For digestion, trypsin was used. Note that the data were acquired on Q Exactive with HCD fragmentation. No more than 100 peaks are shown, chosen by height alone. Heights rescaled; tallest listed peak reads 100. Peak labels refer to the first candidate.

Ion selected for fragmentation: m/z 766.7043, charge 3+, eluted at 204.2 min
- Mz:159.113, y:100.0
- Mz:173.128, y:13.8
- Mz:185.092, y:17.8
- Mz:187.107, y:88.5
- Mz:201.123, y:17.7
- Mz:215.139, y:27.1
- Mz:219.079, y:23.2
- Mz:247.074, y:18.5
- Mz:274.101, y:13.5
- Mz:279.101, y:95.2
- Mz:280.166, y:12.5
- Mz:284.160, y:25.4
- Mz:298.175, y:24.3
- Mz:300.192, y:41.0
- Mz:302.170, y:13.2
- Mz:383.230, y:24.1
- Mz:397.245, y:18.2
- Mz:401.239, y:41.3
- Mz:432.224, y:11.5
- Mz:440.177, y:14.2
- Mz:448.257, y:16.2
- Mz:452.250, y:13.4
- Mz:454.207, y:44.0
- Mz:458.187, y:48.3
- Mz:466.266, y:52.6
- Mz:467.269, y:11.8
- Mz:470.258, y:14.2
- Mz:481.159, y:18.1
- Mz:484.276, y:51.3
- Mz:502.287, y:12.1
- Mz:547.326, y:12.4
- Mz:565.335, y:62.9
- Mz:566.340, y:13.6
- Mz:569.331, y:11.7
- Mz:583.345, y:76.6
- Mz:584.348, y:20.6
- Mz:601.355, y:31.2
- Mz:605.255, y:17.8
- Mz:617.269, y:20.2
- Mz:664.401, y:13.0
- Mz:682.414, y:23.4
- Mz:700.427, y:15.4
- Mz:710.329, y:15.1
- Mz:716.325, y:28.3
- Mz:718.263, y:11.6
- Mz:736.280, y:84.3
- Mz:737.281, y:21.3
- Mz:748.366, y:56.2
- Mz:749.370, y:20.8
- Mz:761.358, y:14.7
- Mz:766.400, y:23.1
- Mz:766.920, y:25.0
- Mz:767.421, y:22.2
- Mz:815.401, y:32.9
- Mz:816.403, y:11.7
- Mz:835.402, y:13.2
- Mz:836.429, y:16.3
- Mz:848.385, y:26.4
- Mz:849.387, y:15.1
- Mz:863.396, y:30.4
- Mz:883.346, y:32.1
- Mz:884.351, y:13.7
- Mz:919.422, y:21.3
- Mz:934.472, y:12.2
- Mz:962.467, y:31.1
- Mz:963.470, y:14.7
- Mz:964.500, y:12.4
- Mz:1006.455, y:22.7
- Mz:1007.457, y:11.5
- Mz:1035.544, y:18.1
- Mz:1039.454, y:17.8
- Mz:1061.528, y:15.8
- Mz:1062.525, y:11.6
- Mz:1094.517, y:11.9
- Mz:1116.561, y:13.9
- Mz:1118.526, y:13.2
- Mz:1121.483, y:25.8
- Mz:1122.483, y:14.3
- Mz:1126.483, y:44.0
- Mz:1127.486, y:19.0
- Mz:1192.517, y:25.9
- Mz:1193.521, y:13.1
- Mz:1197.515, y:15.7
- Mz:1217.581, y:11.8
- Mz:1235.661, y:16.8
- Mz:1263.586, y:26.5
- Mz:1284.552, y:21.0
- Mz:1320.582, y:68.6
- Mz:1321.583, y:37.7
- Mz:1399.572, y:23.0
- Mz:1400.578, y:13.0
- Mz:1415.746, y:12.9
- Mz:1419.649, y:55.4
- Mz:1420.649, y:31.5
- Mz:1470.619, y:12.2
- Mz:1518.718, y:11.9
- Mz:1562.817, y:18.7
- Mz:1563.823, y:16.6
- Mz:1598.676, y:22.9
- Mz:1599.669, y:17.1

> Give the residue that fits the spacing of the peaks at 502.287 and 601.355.
A difference of 99.068 is observed; it matches valine (V), residue mass 99.068.

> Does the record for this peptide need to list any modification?
No.

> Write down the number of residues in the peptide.
The peptide is 23 residues long.

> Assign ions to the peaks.
y_2 +ME: 279.101
y_4 +SD: 481.159
y_7 +PSA: 736.280
y_8 +F: 883.346
y_9 +R: 1039.454
y_10 +S: 1126.483
y_11 +A: 1197.515
y_12 +S: 1284.552
y_13 +D: 1399.572
y_14 +A: 1470.619
y_16 +GA: 1598.676
b_2 +SV: 187.107
b_3 +I: 300.192
b_4 +T: 401.239
b_5 +T: 502.287
b_6 +V: 601.355
b_7 +V: 700.427
b_15: 1415.746
b_16 +F: 1562.817
y_7-H2O: 718.263
b_4-H2O: 383.230
b_5-H2O: 484.276
b_6-H2O: 583.345
b_7-H2O: 682.414
a_2: 159.113
int TV-CO: 173.128
int PS: 185.092
int TV: 201.123
int IT: 215.139
int DM-CO: 219.079
int DM: 247.074
int ADS: 274.101
int TTV-H2O: 284.160
int TTV: 302.170
int PSASD: 458.187
b_6-H2O iso1: 584.348
y_7 iso1: 737.281
y_8 iso1: 884.351
y_10 iso1: 1127.486
y_13 iso1: 1400.578
b_16 iso1: 1563.823
y_16 iso1: 1599.669

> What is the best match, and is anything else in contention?
#1 SVITTVVGAADSASRFPSASDME: very strong

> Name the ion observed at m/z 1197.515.
The m/z 1197.515 peak is y_11, meaning the last 11 residues (ASRFPSASDME), charge 1+.

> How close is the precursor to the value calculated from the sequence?
The deviation from the calculated m/z of 766.7021 is +2.8 ppm.

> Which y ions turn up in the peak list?
y2, y4, y7, y8, y9, y10, y11, y12, y13, y14 and y16.

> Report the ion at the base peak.
The ion observed at m/z 159.113 is a_2. It represents the first 2 residues (SV), charge 1+, minus CO.